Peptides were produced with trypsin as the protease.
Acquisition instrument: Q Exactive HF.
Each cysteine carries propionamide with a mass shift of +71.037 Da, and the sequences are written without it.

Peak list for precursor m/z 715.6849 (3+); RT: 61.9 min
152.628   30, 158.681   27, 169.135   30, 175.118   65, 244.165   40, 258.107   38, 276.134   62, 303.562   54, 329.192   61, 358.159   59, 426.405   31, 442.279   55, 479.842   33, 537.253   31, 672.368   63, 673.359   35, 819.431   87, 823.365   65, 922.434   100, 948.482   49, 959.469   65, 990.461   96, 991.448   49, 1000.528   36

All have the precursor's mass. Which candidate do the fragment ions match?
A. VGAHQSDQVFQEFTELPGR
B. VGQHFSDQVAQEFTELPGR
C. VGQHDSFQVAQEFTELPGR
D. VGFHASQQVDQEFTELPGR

The answer is A.

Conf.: 0.99
Assigned peaks: 175.118 -> y1, 329.192 -> y3, 442.279 -> y4, 672.368 -> y6, 819.431 -> y7, 948.482 -> y8, 959.469 -> y16^2, 823.365 -> b8, 922.434 -> b9, 258.107 -> internal QE, 276.134 -> internal FQ